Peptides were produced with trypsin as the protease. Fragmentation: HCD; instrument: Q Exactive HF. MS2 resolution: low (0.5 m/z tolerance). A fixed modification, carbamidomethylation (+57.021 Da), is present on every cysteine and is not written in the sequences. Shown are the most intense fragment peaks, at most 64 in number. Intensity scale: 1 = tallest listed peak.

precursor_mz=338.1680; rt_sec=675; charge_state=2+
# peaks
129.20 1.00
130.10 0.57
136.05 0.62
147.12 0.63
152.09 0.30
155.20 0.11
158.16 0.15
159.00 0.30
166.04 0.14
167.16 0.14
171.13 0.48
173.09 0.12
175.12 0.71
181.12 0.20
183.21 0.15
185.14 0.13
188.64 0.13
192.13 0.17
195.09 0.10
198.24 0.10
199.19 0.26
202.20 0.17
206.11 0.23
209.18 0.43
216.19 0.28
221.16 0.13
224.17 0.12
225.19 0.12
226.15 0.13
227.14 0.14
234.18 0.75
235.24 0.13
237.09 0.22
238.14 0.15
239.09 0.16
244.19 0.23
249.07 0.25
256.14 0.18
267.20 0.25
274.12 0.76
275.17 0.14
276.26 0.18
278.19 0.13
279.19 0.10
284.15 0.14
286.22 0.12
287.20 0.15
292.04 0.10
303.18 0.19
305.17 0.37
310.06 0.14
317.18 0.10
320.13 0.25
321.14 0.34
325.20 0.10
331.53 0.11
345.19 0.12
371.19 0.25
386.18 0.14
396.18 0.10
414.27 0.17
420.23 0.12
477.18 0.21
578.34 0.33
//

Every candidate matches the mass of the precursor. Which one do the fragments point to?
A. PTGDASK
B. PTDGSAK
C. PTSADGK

It's A: PTGDASK. Matches among the b and y ions: 10 for A, 8 for B and 6 for C.

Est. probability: 0.99
Identified fragments: y1-18 129.20, y1 147.12, a2 171.13, b2-18 181.12, b2 199.19, y2-18 216.19, y2 234.18, b3 256.14, y3-18 287.20, y3 305.17, b4 371.19, y4 420.23, y5 477.18, y6 578.34